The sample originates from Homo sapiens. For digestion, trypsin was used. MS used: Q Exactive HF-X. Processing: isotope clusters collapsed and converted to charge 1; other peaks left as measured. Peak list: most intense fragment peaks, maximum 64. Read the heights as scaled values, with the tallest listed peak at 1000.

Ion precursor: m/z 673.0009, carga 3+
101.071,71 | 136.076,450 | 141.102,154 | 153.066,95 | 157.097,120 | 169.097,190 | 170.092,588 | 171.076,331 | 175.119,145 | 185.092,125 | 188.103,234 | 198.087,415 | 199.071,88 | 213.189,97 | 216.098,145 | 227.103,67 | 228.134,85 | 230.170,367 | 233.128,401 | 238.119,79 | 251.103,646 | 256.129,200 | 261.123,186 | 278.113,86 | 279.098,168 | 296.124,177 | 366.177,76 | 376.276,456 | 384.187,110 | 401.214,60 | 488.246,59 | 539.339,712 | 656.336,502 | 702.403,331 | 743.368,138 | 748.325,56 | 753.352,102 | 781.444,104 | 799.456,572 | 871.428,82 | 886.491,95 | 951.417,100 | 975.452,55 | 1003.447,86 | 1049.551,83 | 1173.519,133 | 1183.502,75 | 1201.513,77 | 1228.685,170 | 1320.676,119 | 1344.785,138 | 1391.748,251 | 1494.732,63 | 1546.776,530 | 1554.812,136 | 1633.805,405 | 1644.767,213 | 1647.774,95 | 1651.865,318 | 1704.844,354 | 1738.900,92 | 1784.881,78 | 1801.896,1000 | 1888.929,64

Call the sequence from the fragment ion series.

The neutral mass calculated from the precursor m/z 673.0009 and charge 3+ is 2015.981 Da.

y-ion ladder, read starting at the C-terminus, from H2O plus a proton (19.018):
y1 376.276: +357.258 = K(+229.16)
y2 539.339: +163.063 = Y
y3 702.403: +163.064 = Y
y4 799.456: +97.053 = P
y5 886.491: +87.035 = S
y6 1049.551: +163.060 = Y
y8 1320.676: +271.125 = possibly D + R (order not shown)
y10 1546.776: +226.100 = possibly E + P (order not shown)
y11 1633.805: +87.029 = S
y12 1704.844: +71.039 = A
y13 1801.896: +97.052 = P
y14 1888.929: +87.033 = S
Going from the last y ion to the whole peptide (MH+): 128.06 = Q

Starting from a proton (1.007), the b series reads from the N-terminus:
b2 216.098: +215.091 = possibly N + T, or Q + S (order not shown)
b4 384.187: +168.089 = possibly A + P (order not shown)

Combined: QSPAS(226.100 Da)(271.125 Da)YSPYYK(tmt). These steps give only the mass of each gap.

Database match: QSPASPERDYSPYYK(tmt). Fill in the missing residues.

226.100 = PE (calculated 226.095)
271.125 = RD (calculated 271.128)
Total: 2015.979 Da calculated, 2015.981 Da from the precursor.

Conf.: secure, 99%
Ion assignments: y13 (1801.896), y2 (539.339), int(YS) (251.103), y4 (799.456), y10 (1546.776), y1 (376.276), immonium Y (136.076), b2-H2O (198.087), y11 (1633.805), int(PY-CO) (233.128), whole tag (230.170), y12 (1704.844), y3 (702.403), a2 (188.103), int(SPA) (256.129), int(PA) (169.097), int(PY) (261.123), b3-NH3 (296.124), int(DY) (279.098), int(PA-CO) (141.102), b2 (216.098), int(SP) (185.092), int(SP-CO) (157.097), y8 (1320.676), b4 (384.187), y4-H2O (781.444), b9-NH3 (951.417), y5 (886.491), b2-NH3 (199.071), y6 (1049.551), int(SPA-H2O) (238.119), y13-NH3 (1784.881), b11-NH3 (1201.513), b4-H2O (366.177), a1 (101.071), int(PE) (227.103), y14 (1888.929), int(PERDYS) (748.325)